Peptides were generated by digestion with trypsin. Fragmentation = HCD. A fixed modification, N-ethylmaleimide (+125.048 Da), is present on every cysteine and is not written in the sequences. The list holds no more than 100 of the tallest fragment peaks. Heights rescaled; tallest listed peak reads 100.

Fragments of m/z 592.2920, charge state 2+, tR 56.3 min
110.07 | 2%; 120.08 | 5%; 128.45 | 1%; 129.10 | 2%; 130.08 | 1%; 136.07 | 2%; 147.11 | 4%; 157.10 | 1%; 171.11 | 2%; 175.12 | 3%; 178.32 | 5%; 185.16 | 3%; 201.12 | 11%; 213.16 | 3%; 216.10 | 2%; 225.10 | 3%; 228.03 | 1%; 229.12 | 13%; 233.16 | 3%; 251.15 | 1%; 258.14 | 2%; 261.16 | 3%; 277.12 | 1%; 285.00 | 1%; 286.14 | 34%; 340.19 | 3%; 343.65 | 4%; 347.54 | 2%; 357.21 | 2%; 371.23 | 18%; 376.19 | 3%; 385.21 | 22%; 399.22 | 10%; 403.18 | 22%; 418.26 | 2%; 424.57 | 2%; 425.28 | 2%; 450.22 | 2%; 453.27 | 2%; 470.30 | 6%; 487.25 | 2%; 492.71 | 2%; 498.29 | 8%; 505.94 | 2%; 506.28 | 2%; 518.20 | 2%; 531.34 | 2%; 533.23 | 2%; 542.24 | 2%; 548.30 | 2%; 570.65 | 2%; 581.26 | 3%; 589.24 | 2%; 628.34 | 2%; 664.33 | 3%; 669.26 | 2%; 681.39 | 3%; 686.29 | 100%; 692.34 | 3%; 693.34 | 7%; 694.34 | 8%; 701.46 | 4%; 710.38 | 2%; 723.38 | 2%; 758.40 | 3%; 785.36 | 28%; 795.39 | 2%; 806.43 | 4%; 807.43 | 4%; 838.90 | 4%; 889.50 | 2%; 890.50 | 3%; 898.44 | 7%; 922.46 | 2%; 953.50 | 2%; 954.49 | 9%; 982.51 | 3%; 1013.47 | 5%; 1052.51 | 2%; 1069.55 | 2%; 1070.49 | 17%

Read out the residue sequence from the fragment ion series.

Neutral mass 1182.569 Da (precursor m/z 592.2920, 2+).

y series, C-terminal end first, starting from the mass of water plus a proton (19.018):
y1 175.12: +156.10 = R
y2 403.18: +228.06 = C(+125.05)
y3 518.20: +115.02 = D
y4 589.24: +71.04 = A
y5 686.29: +97.05 = P
y6 785.36: +99.07 = V
y7 898.44: +113.08 = L/I
y8 1013.47: +115.03 = D
y9 1070.49: +57.02 = G
From the last y ion up to MH+: 113.09 = L/I

Start at 1.007 (a proton) and follow the b series from the N-terminus:
b2 171.11: +170.10 = a gap that may be A + V, or G + L/I (this step gives no order)
b3 286.14: +115.03 = D
b4 399.22: +113.08 = L/I
b5 498.29: +99.07 = V

IGDIVPADCR, calculated mass 1182.570 Da, is the peptide that was matched. The steps do not tell L from I, so the letters chosen there are not shown by the ladders.

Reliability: confident
What each peak is: y5 = 686.29 | b3 = 286.14 | y6 = 785.36 | y2 = 403.18 | GDIV internal = 385.21 | a4 = 371.23 | y9 = 1070.49 | DI internal = 229.12 | DI-CO internal = 201.12 | b4 = 399.22 | b5 = 498.29 | y7 = 898.44 | a5 = 470.30 | y8 = 1013.47 | y5++ = 343.65 | y1 = 175.12 | IV internal = 213.16 | IV-CO internal = 185.16 | b2 = 171.11 | y4 = 589.24 | y3 = 518.20 | a3 = 258.14